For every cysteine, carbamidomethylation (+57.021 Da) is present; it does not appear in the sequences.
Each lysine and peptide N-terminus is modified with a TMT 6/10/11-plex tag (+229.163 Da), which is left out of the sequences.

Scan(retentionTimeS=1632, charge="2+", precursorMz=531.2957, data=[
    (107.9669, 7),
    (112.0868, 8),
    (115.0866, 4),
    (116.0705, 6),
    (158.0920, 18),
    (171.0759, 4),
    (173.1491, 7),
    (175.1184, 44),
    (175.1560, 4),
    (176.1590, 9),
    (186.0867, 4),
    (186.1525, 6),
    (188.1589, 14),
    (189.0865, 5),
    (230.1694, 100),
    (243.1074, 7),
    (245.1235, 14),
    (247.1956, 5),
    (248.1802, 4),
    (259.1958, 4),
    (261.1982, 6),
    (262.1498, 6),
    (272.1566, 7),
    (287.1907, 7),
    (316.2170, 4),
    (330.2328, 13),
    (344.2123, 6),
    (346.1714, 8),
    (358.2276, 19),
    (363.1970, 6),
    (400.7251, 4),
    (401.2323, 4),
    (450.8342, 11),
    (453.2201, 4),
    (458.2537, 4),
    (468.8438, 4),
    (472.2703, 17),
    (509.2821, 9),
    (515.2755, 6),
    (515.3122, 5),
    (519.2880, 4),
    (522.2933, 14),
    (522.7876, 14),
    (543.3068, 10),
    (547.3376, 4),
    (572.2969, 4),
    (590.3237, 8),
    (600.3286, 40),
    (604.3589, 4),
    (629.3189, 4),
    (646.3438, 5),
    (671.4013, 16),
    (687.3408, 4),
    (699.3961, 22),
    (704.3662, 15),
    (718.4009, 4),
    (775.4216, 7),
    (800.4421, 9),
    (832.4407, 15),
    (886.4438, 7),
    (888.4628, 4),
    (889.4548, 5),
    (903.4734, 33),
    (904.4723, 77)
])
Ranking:
* QNAGVTSR	99%
Precursor mass error: -5.6 ppm
Matched intensity: 56%
Backbone bonds with an ion: 7 of 7
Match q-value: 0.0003
Protein match: Coiled-coil domain-containing protein 174 (Ccdc174, Q3U155)
Taxon: Mus musculus
Order not fixed by the main ion series: none
Annotated peaks: {"y1": 175.12, "y2": 262.15, "y3": 363.20, "y5": 519.29, "y6": 590.32, "y7": 704.37, "b1": 358.23, "b2": 472.27, "b3": 543.31, "b4": 600.33, "b5": 699.40, "b6": 800.44, "y1-NH3": 158.09, "y2-NH3": 245.12, "y3-NH3": 346.17, "y7-NH3": 687.34, "a1": 330.23, "a3": 515.31, "a5": 671.40, "precursor-H2O++": 522.29, "precursor-NH3++": 522.79, "int(NAG)": 243.11, "imm(R-NH3)": 112.09, "tag ion": 230.17}

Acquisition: The sample analysed here came from Mus musculus. The sample: material: CD4+ T cell blasts; extract: streptavidin affinity purification; mixed: p110δ-AviTag vs control pull-down, unstimulated vs TCR-stimulated. The peptides result from digestion with trypsin. Precursors were fragmented using HCD; instrument: Q Exactive Plus.